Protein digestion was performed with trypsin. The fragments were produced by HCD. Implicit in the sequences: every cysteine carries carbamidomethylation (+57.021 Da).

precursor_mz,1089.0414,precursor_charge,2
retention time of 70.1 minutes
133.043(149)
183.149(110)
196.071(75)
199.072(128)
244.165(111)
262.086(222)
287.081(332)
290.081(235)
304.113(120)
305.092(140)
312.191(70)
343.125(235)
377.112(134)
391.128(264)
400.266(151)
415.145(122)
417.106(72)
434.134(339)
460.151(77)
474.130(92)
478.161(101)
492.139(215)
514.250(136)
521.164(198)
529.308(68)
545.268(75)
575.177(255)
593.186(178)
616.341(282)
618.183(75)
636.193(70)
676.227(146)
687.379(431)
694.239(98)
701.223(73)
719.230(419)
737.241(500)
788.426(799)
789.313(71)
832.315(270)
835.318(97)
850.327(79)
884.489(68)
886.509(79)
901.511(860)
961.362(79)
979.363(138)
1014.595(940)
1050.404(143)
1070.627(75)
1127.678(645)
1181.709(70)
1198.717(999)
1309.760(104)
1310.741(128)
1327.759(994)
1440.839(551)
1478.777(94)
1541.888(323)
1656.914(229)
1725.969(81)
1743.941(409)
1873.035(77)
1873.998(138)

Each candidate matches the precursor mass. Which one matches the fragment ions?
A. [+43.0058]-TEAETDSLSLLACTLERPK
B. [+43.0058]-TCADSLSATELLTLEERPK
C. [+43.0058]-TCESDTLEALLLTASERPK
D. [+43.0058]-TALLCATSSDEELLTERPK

Result: C, [+43.0058]-TCESDTLEALLLTASERPK.

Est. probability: 99%
Peaks accounted for:
1198.717  y11
1327.759  y12
1014.595  y9
901.511  y8
788.426  y7
1127.678  y10
1440.839  y13
737.241  b6
687.379  y6
719.230  b6-H2O
1743.941  y16
434.134  b3
287.081  b2-H2O
1541.888  y14
616.341  y5
832.315  b7-H2O
290.081  CE internal
1656.914  y15
262.086  CE-CO internal
492.139  CESD internal
521.164  b4
400.266  y3
133.043  C(cam) immonium
1050.404  b9
305.092  b2
979.363  b8
377.112  CES internal
1310.741  y12-NH3
304.113  SDT internal
244.165  y2
961.362  b8-H2O
850.327  b7
618.183  b5-H2O
636.193  b5
884.489  y8-NH3
529.308  y4